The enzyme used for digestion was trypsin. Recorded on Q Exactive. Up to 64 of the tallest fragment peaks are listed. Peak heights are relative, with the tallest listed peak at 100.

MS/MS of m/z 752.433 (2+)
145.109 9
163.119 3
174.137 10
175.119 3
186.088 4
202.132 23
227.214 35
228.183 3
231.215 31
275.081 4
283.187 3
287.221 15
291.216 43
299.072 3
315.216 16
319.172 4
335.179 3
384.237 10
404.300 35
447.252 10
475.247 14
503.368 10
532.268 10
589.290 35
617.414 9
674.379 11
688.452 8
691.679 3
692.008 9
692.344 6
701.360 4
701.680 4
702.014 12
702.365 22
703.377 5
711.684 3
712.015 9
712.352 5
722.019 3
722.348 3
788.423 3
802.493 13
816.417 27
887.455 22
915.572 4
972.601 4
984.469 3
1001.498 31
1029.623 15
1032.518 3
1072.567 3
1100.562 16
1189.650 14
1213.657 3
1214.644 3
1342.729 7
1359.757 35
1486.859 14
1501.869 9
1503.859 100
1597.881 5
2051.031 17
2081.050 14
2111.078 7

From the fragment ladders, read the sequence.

Precursor m/z 752.433 at 2+ works out to 1502.851 Da neutral mass.

y ladder, read from the C-terminal end, beginning with water plus a proton (19.018):
y1 291.216: +272.198 = K(+144.10)
y2 404.300: +113.084 = L/I
y3 503.368: +99.068 = V
y4 617.414: +114.046 = N
y5 688.452: +71.038 = A
y6 802.493: +114.041 = N
y7 915.572: +113.079 = L/I
y8 972.601: +57.029 = G
y9 1029.623: +57.022 = G
y10 1189.650: +160.027 = C(+57.02)
Difference between MH+ and the last y ion: 314.21 = a gap that fits A + V, or G + L/I, after taking off the terminal +144.10 (order open)

b series, N-terminal residue first, counted from a proton (1.007):
b1 202.132: +201.125 = G with the terminal +144.10
b2 315.216: +113.084 = L/I
b3 475.247: +160.031 = C(+57.02)
b4 532.268: +57.021 = G
b5 589.290: +57.022 = G
b7 816.417: +227.127 = a gap that fits A + R, or L/I + N, or Q + V (order open)
b8 887.455: +71.038 = A
b9 1001.498: +114.043 = N
b10 1100.562: +99.064 = V
b11 1213.657: +113.095 = L/I
Interval from the last b ion to the full peptide (MH+ less H2O): 272.19 = K(+144.10)

The matched peptide reads (itraq4)-GLC(cam)GGLNANVLK(itraq4) and has a calculated mass of 1502.848 Da. The masses do not tell L from I, so that choice is not read from the ladders.

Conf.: very high
What each peak is:
291.216: y1
404.300: y2
503.368: y3
617.414: y4
688.452: y5
802.493: y6
915.572: y7
972.601: y8
1029.623: y9
1189.650: y10
202.132: b1
315.216: b2
475.247: b3
532.268: b4
589.290: b5
816.417: b7
887.455: b8
1001.498: b9
1100.562: b10
1213.657: b11
984.469: b9-NH3
174.137: a1
287.221: a2
447.252: a3
788.423: a7
1072.567: a10
1503.859: precursor
186.088: internal-NA
275.081: internal-C(cam)GG
145.109: whole tag